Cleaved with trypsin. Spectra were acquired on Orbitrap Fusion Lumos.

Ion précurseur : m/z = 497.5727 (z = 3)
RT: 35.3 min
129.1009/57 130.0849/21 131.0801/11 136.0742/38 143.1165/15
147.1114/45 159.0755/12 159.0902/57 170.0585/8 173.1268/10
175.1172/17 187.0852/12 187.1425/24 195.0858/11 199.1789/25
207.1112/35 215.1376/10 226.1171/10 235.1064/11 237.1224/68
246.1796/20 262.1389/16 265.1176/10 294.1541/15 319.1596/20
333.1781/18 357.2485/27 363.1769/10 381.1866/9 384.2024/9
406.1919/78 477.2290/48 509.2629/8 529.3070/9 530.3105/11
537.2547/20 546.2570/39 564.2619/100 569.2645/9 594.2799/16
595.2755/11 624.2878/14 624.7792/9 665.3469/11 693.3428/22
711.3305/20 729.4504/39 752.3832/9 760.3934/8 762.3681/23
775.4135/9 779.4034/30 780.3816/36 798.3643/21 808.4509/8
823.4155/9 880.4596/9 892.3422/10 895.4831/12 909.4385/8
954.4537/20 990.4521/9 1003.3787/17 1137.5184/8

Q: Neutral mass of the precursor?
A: Neutral mass: 1489.696 Da; formula: (m/z − 1.00728) × 3.

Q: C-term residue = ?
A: Lysine, written K.

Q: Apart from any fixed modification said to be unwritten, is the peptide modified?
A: Yes: deamidation on N14.

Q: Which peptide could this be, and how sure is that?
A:
  GGWVHGVSFSASGN[Deamidated]K 0.99

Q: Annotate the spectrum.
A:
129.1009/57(y1-H2O) 130.0849/21(y1-NH3) 131.0801/11(int. SA-CO) 136.0742/38(?) 143.1165/15(?)
147.1114/45(y1) 159.0755/12(int. SA) 159.0902/57(immonium W) 170.0585/8(?) 173.1268/10(?)
175.1172/17(?) 187.0852/12(?) 187.1425/24(?) 195.0858/11(y4-NH3++) 199.1789/25(?)
207.1112/35(int. SF-CO) 215.1376/10(?) 226.1171/10(?) 235.1064/11(int. SF) 237.1224/68(?)
246.1796/20(?) 262.1389/16(y2) 265.1176/10(?) 294.1541/15(int. VHG) 319.1596/20(y3)
333.1781/18(?) 357.2485/27(?) 363.1769/10(?) 381.1866/9(int. HGVS) 384.2024/9(?)
406.1919/78(y4) 477.2290/48(y5) 509.2629/8(a5) 529.3070/9(?) 530.3105/11(?)
537.2547/20(b5) 546.2570/39(y11++) 564.2619/100(y6) 569.2645/9(?) 594.2799/16(b6)
595.2755/11(?) 624.2878/14(?) 624.7792/9(?) 665.3469/11(a7) 693.3428/22(b7)
711.3305/20(y7) 729.4504/39(?) 752.3832/9(a8) 760.3934/8(?) 762.3681/23(b8-H2O)
775.4135/9(?) 779.4034/30(?) 780.3816/36(b8) 798.3643/21(y8) 808.4509/8(?)
823.4155/9(?) 880.4596/9(?) 892.3422/10(?) 895.4831/12(?) 909.4385/8(b9-H2O)
954.4537/20(y10) 990.4521/9(?) 1003.3787/17(?) 1137.5184/8(?)

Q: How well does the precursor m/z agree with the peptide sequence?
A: The calculated value is m/z 497.5723, and the resulting error is +0.9 ppm.

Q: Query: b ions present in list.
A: b5, b6, b7 and b8.